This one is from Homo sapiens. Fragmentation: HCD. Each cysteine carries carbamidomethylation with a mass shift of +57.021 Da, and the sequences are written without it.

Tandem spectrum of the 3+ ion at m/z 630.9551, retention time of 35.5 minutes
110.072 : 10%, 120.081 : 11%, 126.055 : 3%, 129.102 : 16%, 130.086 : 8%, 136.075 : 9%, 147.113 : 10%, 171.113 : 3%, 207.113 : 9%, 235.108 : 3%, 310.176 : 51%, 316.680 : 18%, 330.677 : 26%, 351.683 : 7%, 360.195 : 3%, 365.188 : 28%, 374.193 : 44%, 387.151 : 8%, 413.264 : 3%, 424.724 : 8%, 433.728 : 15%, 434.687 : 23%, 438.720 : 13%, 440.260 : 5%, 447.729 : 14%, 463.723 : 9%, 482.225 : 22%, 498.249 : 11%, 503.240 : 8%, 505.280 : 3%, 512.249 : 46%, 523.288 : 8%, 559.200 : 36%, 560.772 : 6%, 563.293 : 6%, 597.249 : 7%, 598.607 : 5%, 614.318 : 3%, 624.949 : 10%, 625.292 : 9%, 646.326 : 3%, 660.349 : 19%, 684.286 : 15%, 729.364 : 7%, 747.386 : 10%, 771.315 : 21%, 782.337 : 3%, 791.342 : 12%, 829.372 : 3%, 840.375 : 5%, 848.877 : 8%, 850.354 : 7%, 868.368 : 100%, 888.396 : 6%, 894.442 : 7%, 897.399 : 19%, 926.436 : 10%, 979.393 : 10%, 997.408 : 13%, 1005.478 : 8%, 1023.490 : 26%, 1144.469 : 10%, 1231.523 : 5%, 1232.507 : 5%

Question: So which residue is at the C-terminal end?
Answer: Residue: lysine (K).

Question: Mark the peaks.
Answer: y8 868.368 | y2 310.176 | b10++ 512.249 | b8++ 374.193 | internal-PSSDGD 559.200 | b8-H2O++ 365.188 | b7++ 330.677 | b10 1023.490 | y8++ 434.687 | y4 482.225 | y7 771.315 | b7 660.349 | y17++ 897.399 | y1-H2O 129.102 | y6 684.286 | b9++ 447.729 | y9 997.408 | b9-H2O++ 438.720 | b16++ 791.342 | imm F 120.081 | y1 147.113 | prec-H2O+++ 624.949 | b8 747.386 | imm H 110.072 | y10 1144.469 | y9-H2O 979.393 | prec-NH3+++ 625.292 | internal-SF-CO 207.113 | imm Y 136.075 | internal-PSSD 387.151 | y16++ 848.877 | y1-NH3 130.086 | b6 523.288 | b10-H2O 1005.478 | b10-H2O++ 503.240 | b8-H2O 729.364 | b9 894.442 | y5 597.249 | y8-H2O 850.354 | internal-PTLGGH 563.293 | b11++ 560.772 | y17-H2O++ 888.396 | y16-NH3++ 840.375 | y17+++ 598.607 | y11 1231.523 | b16-H2O++ 782.337 | internal-LG 171.113 | internal-SF 235.108 | b6-H2O 505.280

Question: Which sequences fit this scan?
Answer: PPTLGGHSFEPSSDGDYK
Assignment confidence: 0.99